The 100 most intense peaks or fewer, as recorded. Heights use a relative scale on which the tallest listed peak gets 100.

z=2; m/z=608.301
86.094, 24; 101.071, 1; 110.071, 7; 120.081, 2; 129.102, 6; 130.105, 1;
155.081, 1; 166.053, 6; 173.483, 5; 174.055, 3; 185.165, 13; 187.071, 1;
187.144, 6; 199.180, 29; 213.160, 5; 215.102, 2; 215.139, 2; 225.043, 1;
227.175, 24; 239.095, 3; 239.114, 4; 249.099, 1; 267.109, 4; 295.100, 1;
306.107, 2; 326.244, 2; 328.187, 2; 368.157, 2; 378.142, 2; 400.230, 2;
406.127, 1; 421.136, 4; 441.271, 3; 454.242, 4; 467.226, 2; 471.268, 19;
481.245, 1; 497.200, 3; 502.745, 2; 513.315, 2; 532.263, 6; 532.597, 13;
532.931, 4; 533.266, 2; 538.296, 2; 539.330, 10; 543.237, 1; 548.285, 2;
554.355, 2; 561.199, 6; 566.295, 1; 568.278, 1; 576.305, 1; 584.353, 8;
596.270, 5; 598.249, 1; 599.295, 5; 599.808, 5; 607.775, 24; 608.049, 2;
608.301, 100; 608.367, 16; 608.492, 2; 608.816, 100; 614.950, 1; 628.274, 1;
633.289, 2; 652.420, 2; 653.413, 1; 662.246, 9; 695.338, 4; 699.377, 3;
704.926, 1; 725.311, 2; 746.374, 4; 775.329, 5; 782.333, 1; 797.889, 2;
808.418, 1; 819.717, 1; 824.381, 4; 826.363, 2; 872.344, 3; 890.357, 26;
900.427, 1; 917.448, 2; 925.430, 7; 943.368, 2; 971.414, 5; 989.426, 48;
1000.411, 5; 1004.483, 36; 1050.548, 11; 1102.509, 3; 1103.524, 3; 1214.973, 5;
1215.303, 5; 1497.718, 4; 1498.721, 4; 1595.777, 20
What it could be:
#1 LLVDLTHEEM[+15.9949] 99%
Elemental formula: C52H86N12O19S; Bonds covered: 8 of 9
Peak annotations:
m/z 110.071: Imm-H
m/z 166.053: y1
m/z 185.165: internal-LV-CO
m/z 187.144: internal-LT-CO
m/z 199.180: a2
m/z 213.160: internal-LV
m/z 215.102: internal-VD
m/z 215.139: internal-LT
m/z 227.175: b2
m/z 239.114: internal-TH
m/z 249.099: internal-HE-H2O
m/z 267.109: internal-HE
m/z 295.100: y2
m/z 326.244: b3
m/z 328.187: internal-LVD
m/z 368.157: internal-THE
m/z 406.127: y3-H2O
m/z 441.271: b4
m/z 467.226: internal-DLTH
m/z 497.200: y4-CH4SO
m/z 554.355: b5
m/z 561.199: y4
m/z 576.305: p-CH4SO^2+
m/z 598.249: y5-CH4SO
m/z 599.295: p-H2O^2+
m/z 608.301: p^2+
m/z 662.246: y5
m/z 775.329: y6
m/z 826.363: y7-CH4SO
m/z 872.344: y7-H2O
m/z 890.357: y7
m/z 925.430: y8-CH4SO
m/z 971.414: y8-H2O
m/z 989.426: y8
m/z 1050.548: b9
m/z 1102.509: y9

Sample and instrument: Taxon: Homo sapiens. Experimental condition: run type: fraction series; strain: SK-N-MC expressing HLA-A*02:01; material: cells; health: Ewing sarcoma; treatment: untreated; extract: HLA class I peptides (bb7.2 immunoprecipitation); fraction: 4. Enzyme: none (no digestion step). Which instrument? Orbitrap Fusion.